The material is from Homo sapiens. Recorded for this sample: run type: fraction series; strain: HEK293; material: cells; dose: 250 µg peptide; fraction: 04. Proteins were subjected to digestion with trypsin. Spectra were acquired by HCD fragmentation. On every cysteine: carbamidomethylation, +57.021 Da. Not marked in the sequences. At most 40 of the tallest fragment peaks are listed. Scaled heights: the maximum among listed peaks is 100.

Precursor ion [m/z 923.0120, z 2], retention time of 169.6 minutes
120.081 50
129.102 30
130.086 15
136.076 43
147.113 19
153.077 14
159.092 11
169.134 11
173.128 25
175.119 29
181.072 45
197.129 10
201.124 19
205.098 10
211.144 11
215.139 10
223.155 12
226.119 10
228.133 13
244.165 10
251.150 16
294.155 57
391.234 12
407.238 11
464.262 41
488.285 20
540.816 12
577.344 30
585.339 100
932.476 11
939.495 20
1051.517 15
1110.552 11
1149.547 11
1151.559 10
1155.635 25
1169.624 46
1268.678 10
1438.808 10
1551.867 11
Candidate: (carb)-HIIGLVPASISEPPPFK, probability 0.99
Molecular formula: C87H137N21O23
Precursor error: -5.5 ppm
Protein's organism: Homo sapiens
Neutral mass: 1844.009 Da
Residues the ladder does not order: P7-E12
Fragment assignments:
  120.081 F immonium
  129.102 y1-H2O
  130.086 y1-NH3
  147.113 y1
  153.077 a1
  169.134 int(VP-CO)
  173.128 int(SI-CO)
  181.072 b1
  197.129 int(VP)
  201.124 int(SI)
  294.155 b2
  391.234 y3
  407.238 b3
  464.262 b4
  488.285 y4
  577.344 b5
  585.339 y5
  1169.624 y11
  1268.678 y12
  1438.808 y14
  1551.867 b15